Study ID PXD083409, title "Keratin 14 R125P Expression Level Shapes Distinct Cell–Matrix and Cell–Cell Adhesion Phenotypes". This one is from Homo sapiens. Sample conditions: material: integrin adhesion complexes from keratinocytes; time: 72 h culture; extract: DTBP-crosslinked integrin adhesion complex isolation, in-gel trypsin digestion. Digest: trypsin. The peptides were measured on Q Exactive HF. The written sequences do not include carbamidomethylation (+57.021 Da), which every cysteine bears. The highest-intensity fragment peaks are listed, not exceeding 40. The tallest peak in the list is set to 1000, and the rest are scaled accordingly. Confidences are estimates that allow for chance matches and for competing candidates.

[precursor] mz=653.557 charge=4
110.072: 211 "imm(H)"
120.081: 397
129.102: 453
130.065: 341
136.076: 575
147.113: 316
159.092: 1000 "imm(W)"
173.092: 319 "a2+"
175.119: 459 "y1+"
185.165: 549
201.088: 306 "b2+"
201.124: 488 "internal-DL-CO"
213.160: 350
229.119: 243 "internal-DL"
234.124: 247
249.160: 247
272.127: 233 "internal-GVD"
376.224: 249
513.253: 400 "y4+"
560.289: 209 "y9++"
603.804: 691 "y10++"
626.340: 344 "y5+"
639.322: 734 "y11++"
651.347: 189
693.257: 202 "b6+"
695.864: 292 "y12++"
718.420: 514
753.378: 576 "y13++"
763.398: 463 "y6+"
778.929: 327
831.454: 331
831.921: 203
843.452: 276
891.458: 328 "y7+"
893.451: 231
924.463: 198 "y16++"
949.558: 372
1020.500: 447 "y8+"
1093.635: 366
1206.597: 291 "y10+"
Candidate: AEM[Oxidation]DMVAWGVDLASVEQHINSHR - low; AEMDM[Oxidation]VAWGVDLASVEQHINSHR - low
Too few site-determining ions to place the modification firmly.
From protein: Desmoplakin (DSP, P15924)
Protein positions: 200-222
Protein's organism: Homo sapiens